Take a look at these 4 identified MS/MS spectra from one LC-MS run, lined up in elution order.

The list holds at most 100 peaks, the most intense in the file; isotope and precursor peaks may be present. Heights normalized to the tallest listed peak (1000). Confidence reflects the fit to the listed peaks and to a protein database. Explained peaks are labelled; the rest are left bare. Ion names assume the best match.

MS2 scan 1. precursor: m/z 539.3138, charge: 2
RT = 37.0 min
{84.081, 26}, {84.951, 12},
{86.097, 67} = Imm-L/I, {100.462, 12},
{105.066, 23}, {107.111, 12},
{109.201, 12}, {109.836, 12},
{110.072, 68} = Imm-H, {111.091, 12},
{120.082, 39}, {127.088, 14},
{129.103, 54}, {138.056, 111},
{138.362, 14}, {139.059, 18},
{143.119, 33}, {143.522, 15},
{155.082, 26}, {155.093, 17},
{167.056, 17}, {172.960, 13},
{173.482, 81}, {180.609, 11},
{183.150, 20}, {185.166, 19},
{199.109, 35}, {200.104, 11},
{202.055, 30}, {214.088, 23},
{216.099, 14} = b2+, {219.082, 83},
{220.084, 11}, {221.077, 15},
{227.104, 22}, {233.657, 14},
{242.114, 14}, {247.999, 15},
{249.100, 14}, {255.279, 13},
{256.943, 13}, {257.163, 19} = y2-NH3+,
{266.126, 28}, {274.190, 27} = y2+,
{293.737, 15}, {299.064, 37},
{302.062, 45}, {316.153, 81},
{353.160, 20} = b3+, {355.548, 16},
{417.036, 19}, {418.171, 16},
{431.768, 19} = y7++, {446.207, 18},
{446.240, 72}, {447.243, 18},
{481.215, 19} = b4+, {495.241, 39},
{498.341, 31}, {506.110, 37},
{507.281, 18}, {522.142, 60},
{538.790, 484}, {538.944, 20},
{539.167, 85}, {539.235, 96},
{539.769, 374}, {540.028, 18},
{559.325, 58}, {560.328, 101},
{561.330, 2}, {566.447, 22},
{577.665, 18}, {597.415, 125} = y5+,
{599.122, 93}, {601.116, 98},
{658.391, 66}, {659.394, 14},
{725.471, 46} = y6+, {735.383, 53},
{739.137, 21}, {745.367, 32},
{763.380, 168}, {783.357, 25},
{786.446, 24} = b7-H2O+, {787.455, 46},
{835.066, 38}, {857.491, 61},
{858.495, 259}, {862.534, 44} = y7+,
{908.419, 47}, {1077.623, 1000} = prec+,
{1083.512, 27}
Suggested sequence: SQHQPIIRV
Estimated probability: 90%
Alternative assignments: -
PTMs: none | Chemical formula: C47H80N16O13 | Source protein: Fanconi anemia group M protein (FANCM, Q8IYD8) | Protein's organism: Homo sapiens | Order not fixed by the main ion series: S1-Q2, P5-I7, R8-V9
Probable second peptide in the scan: AM(ox)AQVIGDRV, charge 2, m/z 538.28; its peaks: b2+ 219.08, y4+ 446.24, y5+ 559.33, y6+ 658.39, y8+ 857.49

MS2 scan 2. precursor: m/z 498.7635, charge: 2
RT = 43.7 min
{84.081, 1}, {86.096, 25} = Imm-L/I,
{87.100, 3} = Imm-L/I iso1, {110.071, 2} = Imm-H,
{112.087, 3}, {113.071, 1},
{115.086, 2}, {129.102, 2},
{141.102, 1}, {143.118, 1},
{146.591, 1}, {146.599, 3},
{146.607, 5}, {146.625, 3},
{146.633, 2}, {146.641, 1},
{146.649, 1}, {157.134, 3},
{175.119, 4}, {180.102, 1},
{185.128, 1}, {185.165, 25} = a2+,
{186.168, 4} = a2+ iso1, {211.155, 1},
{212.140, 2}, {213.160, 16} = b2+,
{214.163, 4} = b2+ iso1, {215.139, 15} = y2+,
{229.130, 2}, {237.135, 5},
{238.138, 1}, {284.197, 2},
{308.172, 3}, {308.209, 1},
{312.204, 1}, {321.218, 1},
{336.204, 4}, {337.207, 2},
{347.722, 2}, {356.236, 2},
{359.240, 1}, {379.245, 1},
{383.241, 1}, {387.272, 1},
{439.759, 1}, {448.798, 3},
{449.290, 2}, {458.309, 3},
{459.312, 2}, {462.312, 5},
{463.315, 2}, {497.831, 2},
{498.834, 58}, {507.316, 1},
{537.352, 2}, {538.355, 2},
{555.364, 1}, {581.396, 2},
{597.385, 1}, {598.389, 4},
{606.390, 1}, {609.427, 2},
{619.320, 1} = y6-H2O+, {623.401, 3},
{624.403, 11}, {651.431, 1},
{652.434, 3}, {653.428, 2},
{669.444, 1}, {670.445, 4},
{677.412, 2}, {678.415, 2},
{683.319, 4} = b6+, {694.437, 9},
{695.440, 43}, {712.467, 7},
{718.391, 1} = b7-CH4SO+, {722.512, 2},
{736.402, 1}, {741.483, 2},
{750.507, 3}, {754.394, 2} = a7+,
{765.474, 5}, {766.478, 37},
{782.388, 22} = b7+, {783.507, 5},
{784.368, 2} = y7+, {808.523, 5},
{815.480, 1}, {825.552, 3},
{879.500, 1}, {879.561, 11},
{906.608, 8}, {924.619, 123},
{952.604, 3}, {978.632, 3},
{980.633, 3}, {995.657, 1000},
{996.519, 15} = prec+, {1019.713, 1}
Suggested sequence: VLM(ox)EHGVPV
Estimated probability: 90%
Alternative assignments: -
PTMs: oxidation on M3 | Chemical formula: C44H73N11O13S | Source protein: Lysine-specific demethylase 5A (KDM5A, P29375) | Protein's organism: Homo sapiens | Order not fixed by the main ion series: V1-L2, M3-G6, P8-V9
Probable second peptide in the scan: VLAPRVLRA, charge 2, m/z 497.83; its peaks: b3+ 284.20, y3+ 359.24, y4+ 458.31, b5+ 537.35

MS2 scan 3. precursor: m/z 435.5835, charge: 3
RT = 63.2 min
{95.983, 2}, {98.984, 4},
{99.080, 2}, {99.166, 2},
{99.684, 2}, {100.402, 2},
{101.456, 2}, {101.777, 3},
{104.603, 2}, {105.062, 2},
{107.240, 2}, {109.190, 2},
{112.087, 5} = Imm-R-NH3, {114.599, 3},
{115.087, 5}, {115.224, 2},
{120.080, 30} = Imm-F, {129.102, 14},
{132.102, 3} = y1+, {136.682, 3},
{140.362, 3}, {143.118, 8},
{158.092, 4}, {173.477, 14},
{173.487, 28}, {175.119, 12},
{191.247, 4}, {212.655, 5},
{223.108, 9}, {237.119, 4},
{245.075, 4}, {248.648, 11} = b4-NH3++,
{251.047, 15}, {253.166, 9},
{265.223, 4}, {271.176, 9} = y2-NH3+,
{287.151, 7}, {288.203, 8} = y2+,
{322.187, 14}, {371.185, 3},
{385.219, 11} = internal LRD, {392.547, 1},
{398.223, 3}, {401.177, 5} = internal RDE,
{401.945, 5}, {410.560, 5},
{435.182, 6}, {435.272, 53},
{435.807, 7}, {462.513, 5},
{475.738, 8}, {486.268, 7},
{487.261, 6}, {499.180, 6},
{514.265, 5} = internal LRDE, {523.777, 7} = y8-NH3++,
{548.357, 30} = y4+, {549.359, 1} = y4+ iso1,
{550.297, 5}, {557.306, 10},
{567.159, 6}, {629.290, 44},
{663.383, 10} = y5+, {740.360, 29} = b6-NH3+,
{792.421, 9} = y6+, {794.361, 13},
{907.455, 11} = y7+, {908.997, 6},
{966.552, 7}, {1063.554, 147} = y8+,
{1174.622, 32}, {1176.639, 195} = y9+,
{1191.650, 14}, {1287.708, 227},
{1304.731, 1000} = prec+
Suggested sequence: KLRDEDLFRL
Estimated probability: 90%
Alternative assignments: -
PTMs: none | Chemical formula: C58H97N17O17 | Source protein: Testis-expressed protein 30 (TEX30, Q5JUR7) | Protein's organism: Homo sapiens | Order not fixed by the main ion series: L7-F8

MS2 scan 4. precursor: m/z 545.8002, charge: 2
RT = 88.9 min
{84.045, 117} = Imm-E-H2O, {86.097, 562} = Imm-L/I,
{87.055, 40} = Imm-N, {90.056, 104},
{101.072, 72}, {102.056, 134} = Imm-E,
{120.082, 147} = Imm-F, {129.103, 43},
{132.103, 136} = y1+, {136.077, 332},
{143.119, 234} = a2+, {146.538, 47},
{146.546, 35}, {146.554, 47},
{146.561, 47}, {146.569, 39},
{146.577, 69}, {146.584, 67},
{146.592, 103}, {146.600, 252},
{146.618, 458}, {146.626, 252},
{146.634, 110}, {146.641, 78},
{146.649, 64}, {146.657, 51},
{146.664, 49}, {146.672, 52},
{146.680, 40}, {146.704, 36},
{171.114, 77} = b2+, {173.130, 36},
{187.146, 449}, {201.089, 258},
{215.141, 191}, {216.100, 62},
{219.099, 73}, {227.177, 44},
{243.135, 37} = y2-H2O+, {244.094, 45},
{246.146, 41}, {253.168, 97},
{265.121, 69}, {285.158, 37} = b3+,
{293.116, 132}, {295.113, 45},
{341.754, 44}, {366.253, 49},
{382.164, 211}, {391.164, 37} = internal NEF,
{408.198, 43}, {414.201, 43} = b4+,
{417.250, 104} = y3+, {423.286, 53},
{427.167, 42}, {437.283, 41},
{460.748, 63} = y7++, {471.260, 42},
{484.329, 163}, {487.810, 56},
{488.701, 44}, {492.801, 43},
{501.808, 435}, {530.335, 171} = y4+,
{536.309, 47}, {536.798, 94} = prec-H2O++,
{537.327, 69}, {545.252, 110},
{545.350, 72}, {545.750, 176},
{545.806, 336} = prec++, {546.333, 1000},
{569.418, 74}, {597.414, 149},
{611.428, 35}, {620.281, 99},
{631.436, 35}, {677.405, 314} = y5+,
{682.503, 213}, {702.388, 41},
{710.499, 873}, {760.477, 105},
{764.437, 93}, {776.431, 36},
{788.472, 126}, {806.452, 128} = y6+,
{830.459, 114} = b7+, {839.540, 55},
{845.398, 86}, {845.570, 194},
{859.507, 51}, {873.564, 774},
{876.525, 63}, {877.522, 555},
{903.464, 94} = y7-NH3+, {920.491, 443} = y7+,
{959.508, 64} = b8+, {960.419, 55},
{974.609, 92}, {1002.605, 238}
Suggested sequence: GINEFLREL
Estimated probability: 99%
Alternative assignments: -
PTMs: none | Chemical formula: C49H79N13O15 | Source protein: Protein disulfide-isomerase A6 (PDIA6, Q15084) | Protein's organism: Homo sapiens | Order not fixed by the main ion series: G1-I2
Probable second peptide in the scan: TLLRLLYEA, charge 2, m/z 546.33; its peaks: y1+ 90.06, b2+ 215.14, y2+ 219.10, y3+ 382.16, b4+ 484.33, b5+ 597.41, b6+ 710.50, y6+ 764.44, b7+ 873.56, y7+ 877.52, b8+ 1002.61

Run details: Organism of origin: Homo sapiens. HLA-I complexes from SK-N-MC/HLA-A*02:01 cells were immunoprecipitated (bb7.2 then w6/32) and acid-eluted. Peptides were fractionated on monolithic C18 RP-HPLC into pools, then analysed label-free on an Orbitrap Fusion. The sample: run type: fraction series; strain: SK-N-MC expressing HLA-A*02:01; material: cells; health: Ewing sarcoma; treatment: untreated; extract: HLA class I peptides (bb7.2 immunoprecipitation); fraction: 8. Protease digestion: not performed. Instrument = Orbitrap Fusion.